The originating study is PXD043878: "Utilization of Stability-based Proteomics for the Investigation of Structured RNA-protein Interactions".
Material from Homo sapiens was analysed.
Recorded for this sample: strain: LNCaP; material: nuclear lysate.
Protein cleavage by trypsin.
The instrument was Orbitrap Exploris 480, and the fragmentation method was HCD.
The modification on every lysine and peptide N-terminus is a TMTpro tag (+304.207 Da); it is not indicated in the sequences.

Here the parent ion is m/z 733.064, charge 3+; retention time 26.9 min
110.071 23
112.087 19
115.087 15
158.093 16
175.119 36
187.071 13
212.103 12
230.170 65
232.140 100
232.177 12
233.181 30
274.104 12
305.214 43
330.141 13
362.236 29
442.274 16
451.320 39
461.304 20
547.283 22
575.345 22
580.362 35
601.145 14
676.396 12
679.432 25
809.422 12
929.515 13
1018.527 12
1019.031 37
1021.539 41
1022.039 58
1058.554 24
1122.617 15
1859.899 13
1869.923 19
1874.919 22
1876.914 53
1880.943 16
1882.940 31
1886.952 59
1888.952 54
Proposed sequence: GVNTGGREPNTMVEK, probability 0.99
Molecular formula: C80[13C]14H159N23[15N]4O30S; Bonds covered: 8 of 14; Measured neutral mass: 2196.170 Da
Matched peaks: 305.214 is intact tag, 451.320 is y1, 580.362 is y2, 362.236 is b1, 679.432 is y3, 1058.554 is b8-17, 575.345 is b3, 461.304 is b2, 112.087 is imm(R-17), 1122.617 is y7, 330.141 is internal NTGG, 929.515 is b7-17, 809.422 is b13^2, 676.396 is b4